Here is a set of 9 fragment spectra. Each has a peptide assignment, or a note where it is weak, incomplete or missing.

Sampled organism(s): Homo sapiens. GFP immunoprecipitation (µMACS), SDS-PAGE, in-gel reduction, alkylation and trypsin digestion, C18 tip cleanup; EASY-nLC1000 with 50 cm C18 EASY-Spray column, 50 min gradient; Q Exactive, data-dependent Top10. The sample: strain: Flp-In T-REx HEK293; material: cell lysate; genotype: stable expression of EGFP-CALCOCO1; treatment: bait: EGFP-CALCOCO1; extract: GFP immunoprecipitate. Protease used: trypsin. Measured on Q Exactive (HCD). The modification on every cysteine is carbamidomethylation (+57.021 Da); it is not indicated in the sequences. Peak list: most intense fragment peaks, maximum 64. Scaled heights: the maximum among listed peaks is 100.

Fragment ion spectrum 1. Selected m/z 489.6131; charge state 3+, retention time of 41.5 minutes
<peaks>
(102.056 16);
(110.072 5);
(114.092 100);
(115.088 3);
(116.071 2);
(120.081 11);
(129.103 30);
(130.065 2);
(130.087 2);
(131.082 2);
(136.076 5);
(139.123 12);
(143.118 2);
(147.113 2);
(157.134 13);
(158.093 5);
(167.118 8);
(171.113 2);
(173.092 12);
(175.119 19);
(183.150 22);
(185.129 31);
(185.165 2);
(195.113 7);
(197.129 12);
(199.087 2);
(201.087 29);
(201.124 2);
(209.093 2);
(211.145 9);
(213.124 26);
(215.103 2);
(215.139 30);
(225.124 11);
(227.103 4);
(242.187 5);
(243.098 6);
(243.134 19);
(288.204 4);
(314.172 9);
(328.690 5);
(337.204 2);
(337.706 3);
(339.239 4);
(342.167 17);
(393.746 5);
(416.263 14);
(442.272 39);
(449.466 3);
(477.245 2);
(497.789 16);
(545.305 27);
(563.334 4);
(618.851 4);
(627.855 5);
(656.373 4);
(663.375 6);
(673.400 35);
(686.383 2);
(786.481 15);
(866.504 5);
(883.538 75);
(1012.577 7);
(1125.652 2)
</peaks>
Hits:
  [Acetyl]-VAELEPLKEQLR (confidence 90%)
Calculated mass: 1465.8140 Da; Observed mass: 1465.817 Da
Assigned peaks: y1 (175.119); y2 (288.204); y3 (416.263); y4 (545.305); y5 (673.400); y5(2+) (337.204); y6 (786.481); y6(2+) (393.746); y7 (883.538); y7(2+) (442.272); y8 (1012.577); y9(2+) (563.334); y10(2+) (627.855); y11(2+) (663.375); b2 (213.124); b3 (342.167); y1-NH3 (158.093); y5-NH3 (656.373); y5-NH3(2+) (328.690); y7-NH3 (866.504); y8-H2O(2+) (497.789); y10-H2O(2+) (618.851); b2-H2O (195.113); a1 (114.092); a2 (185.129); a3 (314.172); int. AE-CO (173.092); int. PL-CO (183.150); int. AE (201.087); int. EP-H2O (209.093); int. PL (211.145); int. EL-CO (215.139); int. EL-H2O (225.124); int. EP (227.103); int. LK (242.187); int. EL (243.134); int. PLK (339.239); imm E (102.056)

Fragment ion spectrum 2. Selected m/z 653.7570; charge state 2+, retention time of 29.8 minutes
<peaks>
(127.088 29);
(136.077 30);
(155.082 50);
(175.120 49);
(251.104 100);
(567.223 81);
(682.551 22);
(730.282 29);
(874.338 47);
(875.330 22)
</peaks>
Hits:
  DYGPGSYGGM[Dioxidation]DR (confidence 35%)
Observed mass: 1305.499 Da
Assigned peaks: y1 (175.120); y5 (567.223); y6 (730.282); y8 (874.338); a2 (251.104); int. GP-CO (127.088); int. GP (155.082); imm Y (136.077)

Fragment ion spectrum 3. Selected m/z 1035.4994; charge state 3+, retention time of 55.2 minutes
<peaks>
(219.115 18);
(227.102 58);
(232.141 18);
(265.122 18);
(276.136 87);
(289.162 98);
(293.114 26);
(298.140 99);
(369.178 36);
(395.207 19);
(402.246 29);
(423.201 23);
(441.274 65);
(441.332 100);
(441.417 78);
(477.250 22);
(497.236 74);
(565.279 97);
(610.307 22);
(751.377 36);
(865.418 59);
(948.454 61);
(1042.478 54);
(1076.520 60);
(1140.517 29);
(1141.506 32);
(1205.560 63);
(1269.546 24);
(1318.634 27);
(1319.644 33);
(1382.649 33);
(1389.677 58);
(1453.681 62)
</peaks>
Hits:
  GFAFVEYEVPEAAQLALEQM[Oxidation]NSVM[Dioxidation]LGGR (confidence 40%)
Observed mass: 3103.476 Da
Assigned peaks: y2 (232.141); y3 (289.162); y4 (402.246); y5 (565.279); y7 (751.377); y8 (865.418); y10 (1140.517); y11 (1269.546); y12 (1382.649); y13 (1453.681); b3 (276.136); b4 (423.201); b9 (1042.478); y9-CH4SO (948.454); y10-CH4SO (1076.520); y11-CH4SO (1205.560); y12-CH4SO (1318.634); y13-CH4SO (1389.677); a4 (395.207); int. FA (219.115); int. PE (227.102); int. EY (293.114); int. PEA (298.140); int. PEAA (369.178); int. PEAAQ (497.236); y12-CH4SO+i (1319.644)

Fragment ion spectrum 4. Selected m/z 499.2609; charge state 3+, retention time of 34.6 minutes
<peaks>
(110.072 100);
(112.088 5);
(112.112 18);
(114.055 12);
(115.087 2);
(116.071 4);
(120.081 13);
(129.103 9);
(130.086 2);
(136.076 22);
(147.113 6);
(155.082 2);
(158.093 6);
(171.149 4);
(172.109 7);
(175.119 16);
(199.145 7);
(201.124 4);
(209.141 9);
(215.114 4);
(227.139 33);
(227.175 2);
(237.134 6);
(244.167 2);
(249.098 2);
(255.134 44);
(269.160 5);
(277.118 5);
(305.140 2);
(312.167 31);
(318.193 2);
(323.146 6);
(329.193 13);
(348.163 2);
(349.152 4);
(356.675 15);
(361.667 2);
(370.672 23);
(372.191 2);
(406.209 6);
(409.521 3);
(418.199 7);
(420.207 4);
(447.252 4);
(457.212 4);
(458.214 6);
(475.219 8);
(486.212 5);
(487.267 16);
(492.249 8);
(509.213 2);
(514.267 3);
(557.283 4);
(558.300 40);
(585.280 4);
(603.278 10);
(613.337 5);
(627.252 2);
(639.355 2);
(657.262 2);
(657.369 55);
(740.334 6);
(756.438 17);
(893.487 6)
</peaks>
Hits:
  [Delta:H(2)C(2)]-LDYGQHVVAGTPGR (confidence 90%)
Calculated mass: 1494.7579 Da; Observed mass: 1494.761 Da
Assigned peaks: y1 (175.119); y3 (329.193); y5 (487.267); y6 (558.300); y7 (657.369); y8 (756.438); y9 (893.487); y9(2+) (447.252); b2 (255.134); b3 (418.199); b4 (475.219); b5 (603.278); b6 (740.334); b6(2+) (370.672); b7(2+) (420.207); y1-NH3 (158.093); y2-NH3 (215.114); y3-NH3 (312.167); y7-H2O (639.355); b4-H2O (457.212); b6-H2O(2+) (361.667); a1 (112.112); a2 (227.139); int. PG (155.082); int. VV-CO (171.149); int. VV (199.145); int. HV-CO (209.141); int. HV (237.134); int. GQH (323.146); int. YGQ (349.152); int. YGQH (486.212); imm H (110.072); imm R-NH3 (112.088); imm Y (136.076)

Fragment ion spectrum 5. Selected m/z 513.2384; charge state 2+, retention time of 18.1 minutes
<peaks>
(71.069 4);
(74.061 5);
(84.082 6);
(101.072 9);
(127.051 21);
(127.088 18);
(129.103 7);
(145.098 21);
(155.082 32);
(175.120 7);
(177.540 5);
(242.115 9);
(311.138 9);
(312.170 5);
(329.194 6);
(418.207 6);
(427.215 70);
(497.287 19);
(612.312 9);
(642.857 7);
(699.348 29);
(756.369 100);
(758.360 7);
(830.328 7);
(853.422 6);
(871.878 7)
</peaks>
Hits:
  GDPGSS[Formyl]PAGPR (confidence 85%)
Calculated mass: 1024.4574 Da; Observed mass: 1024.462 Da
Assigned peaks: y1 (175.120); y3 (329.194); y5 (497.287); y6 (612.312); y7 (699.348); y8 (756.369); y9 (853.422); y9(2+) (427.215); y3-NH3 (312.170); y9-H2O(2+) (418.207); a3 (242.115); int. PG-CO (127.088); int. PG (155.082)

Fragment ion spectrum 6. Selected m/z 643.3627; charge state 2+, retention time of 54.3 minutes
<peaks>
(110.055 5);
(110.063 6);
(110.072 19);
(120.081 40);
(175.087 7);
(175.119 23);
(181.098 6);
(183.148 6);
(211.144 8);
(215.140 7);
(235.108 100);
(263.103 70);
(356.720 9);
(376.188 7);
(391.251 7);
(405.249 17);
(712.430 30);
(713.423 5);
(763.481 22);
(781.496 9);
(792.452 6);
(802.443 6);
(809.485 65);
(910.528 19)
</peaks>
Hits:
  DFLTPPLLS[Formyl]VR (confidence 85%)
Calculated mass: 1284.7078 Da; Observed mass: 1284.711 Da
Assigned peaks: y1 (175.119); y6 (712.430); y6(2+) (356.720); y7 (809.485); y7(2+) (405.249); y8 (910.528); b2 (263.103); b3 (376.188); y7-NH3 (792.452); a2 (235.108); int. PL-CO (183.148); int. PL (211.144); int. LT (215.140); imm F (120.081)

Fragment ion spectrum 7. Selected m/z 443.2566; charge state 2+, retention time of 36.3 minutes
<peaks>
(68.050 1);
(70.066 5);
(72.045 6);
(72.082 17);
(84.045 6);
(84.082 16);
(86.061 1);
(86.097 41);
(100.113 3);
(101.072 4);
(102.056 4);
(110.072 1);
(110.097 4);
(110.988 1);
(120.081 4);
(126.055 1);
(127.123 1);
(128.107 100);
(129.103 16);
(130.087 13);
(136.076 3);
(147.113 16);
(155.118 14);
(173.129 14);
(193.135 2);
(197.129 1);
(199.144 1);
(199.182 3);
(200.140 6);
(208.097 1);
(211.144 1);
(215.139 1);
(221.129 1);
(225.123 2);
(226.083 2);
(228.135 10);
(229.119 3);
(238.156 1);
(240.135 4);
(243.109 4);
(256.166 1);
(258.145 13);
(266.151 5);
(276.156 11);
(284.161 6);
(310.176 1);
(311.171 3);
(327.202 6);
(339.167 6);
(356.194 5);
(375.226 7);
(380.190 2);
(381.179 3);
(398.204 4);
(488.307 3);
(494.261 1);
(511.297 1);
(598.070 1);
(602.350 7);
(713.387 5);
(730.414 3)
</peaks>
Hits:
  [Acetyl]-LQNLVEK (confidence 90%)
Calculated mass: 884.4967 Da; Observed mass: 884.499 Da
Assigned peaks: y1 (147.113); y2 (276.156); y3 (375.226); y4 (488.307); y5 (602.350); y6 (730.414); b2 (284.161); b3 (398.204); b4 (511.297); y1-H2O (129.103); y1-NH3 (130.087); y2-H2O (258.145); y6-NH3 (713.387); b2-H2O (266.151); b3-H2O (380.190); b3-NH3 (381.179); b4-NH3 (494.261); a1 (128.107); a2 (256.166); int. NL-CO (200.140); int. NL (228.135); int. VE (229.119); int. QN (243.109); int. NLV (327.202); int. QNL (356.194); imm V (72.082); imm E-H2O (84.045); imm K-NH3 (84.082); imm L/I (86.097); imm Q (101.072); imm E (102.056)

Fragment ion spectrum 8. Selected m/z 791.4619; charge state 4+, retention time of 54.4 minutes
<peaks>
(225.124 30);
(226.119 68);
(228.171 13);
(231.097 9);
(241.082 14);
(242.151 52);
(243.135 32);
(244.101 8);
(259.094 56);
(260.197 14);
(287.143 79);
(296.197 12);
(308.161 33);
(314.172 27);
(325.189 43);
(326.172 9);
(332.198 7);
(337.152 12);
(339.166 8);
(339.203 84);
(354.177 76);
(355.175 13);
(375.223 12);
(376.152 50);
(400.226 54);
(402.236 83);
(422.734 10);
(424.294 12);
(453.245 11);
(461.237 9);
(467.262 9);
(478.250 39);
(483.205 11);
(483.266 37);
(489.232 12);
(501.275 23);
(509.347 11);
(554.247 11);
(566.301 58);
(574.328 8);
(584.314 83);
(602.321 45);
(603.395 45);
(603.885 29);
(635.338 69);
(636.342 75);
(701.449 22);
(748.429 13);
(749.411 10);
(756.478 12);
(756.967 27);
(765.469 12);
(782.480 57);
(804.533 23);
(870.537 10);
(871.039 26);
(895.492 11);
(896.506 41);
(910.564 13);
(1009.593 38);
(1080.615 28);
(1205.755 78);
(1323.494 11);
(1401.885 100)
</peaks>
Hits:
  [Acetyl]-IMLTTPQQIQLNPLQPVPVVKPAVLPGTK (confidence 40%)
Observed mass: 3161.818 Da
Assigned peaks: y4 (402.236); y8 (782.480); y9 (910.564); y12 (1205.755); y12(2+) (603.395); y14 (1401.885); y14(2+) (701.449); y15(2+) (765.469); y17(2+) (870.537); b2 (287.143); b3 (400.226); b4 (501.275); b5 (602.321); y15-H2O(2+) (756.478); y15-NH3(2+) (756.967); b4-H2O (483.266); b5-H2O (584.314); a5 (574.328); int. VPV (296.197); int. LNP (325.189); int. PLQ (339.203); int. PQQ (354.177); int. PVVK (424.294); int. QLNP (453.245); int. PQQI (467.262)

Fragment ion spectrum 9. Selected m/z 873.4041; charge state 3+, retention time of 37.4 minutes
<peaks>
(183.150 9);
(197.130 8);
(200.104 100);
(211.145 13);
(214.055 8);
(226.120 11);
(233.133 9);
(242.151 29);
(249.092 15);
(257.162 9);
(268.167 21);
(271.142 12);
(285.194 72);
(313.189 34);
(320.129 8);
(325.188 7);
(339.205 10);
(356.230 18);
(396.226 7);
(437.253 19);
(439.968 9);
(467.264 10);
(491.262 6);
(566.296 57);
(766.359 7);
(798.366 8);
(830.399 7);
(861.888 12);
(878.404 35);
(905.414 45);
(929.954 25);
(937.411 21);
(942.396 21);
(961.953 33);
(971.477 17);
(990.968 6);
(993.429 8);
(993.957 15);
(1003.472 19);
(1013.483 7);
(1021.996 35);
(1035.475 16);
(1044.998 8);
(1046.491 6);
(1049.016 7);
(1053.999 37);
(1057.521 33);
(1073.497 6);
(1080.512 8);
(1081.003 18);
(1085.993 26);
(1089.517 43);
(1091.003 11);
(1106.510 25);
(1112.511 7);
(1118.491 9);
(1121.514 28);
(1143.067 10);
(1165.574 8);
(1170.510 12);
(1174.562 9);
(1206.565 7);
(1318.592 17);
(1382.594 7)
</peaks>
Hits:
  AAGLATM[Dioxidation]ISTMRPDIDNM[Oxidation]DEYVR (confidence 25%)
  AAGLATMISTM[Dioxidation]RPDIDNM[Oxidation]DEYVR (confidence 10%)
Observed mass: 2617.190 Da
Assigned peaks for the leading candidate: y3 (437.253); y4 (566.296); y7 (942.396); y9 (1170.510); y11 (1382.594); b3 (200.104); b4 (313.189); b11 (1080.512); y2-NH3 (257.162); y7-CH4SO (878.404); y8-CH4SO (993.429); y9-CH4SO (1106.510); y11-CH4SO (1318.592); b6-H2O (467.264); a4 (285.194); int. AGL (242.151); int. STM (320.129)